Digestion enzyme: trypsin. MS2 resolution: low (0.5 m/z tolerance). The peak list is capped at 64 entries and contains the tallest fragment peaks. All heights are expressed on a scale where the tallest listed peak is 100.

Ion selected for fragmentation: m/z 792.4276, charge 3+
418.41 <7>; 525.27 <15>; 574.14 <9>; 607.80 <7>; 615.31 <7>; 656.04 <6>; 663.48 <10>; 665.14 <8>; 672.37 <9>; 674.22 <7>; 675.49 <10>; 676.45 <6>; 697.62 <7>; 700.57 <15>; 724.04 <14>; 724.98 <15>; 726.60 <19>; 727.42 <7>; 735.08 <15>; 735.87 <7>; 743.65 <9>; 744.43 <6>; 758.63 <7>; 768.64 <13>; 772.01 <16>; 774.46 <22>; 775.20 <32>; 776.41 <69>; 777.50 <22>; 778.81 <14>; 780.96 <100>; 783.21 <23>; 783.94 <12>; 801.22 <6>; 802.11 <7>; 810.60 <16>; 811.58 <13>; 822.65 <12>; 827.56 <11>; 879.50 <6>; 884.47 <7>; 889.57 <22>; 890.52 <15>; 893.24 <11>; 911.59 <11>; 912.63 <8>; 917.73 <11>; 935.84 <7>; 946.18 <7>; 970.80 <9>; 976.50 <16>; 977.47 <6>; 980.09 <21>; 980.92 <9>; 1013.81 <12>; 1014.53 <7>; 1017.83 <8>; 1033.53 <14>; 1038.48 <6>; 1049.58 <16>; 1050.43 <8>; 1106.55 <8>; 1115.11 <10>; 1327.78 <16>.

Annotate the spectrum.
418.41 is y4, 675.49 is y7 +DAA, 776.41 is y8 +T, 889.57 is y9 +I, 976.50 is y10 +S, 1033.53 is y11 +G, 810.60 is b7, 911.59 is b8 +T, 700.57 is b13 2+, 1115.11 is b22 2+, 724.04 is y15-H2O 2+, 774.46 is y16-H2O 2+, 735.08 is b14-H2O 2+, 777.50 is y8 iso1, 890.52 is y9 iso1, 912.63 is b8 iso1, 977.47 is y10 iso1

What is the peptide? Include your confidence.
LNLKDIITTDTNGSITDAASLAK
Confidence in the match: 99%

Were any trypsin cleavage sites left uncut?
1: after K4.